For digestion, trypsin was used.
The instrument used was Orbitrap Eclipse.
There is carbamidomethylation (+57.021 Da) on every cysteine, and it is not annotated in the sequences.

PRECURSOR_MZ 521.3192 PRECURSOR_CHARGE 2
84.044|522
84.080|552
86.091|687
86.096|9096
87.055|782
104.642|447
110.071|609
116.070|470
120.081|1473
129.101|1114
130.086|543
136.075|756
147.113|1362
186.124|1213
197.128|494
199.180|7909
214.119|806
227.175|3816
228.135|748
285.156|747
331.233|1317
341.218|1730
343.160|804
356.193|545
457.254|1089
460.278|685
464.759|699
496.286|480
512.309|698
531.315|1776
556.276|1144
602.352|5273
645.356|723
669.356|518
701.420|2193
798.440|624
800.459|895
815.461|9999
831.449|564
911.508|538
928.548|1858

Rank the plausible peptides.
#1 LLNVAAEALK: very strong

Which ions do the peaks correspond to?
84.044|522 immonium E-H2O
84.080|552 immonium K-NH3
86.091|687 none
86.096|9096 immonium L/I
87.055|782 immonium N
104.642|447 none
110.071|609 none
116.070|470 none
120.081|1473 none
129.101|1114 y1-H2O
130.086|543 y1-NH3
136.075|756 none
147.113|1362 y1
186.124|1213 internal NV-CO
197.128|494 none
199.180|7909 a2
214.119|806 internal NV
227.175|3816 b2
228.135|748 internal LN
285.156|747 internal NVA
331.233|1317 y3
341.218|1730 b3
343.160|804 internal AAEA
356.193|545 internal NVAA
457.254|1089 none
460.278|685 y4
464.759|699 none
496.286|480 none
512.309|698 p-H2O²⁺
531.315|1776 y5
556.276|1144 none
602.352|5273 y6
645.356|723 none
669.356|518 none
701.420|2193 y7
798.440|624 y8-NH3
800.459|895 none
815.461|9999 y8
831.449|564 none
911.508|538 none
928.548|1858 y9

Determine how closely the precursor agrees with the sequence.
Using the theoretical m/z of 521.3188, one obtains an error of +0.8 ppm.

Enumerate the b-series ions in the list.
b2 and b3.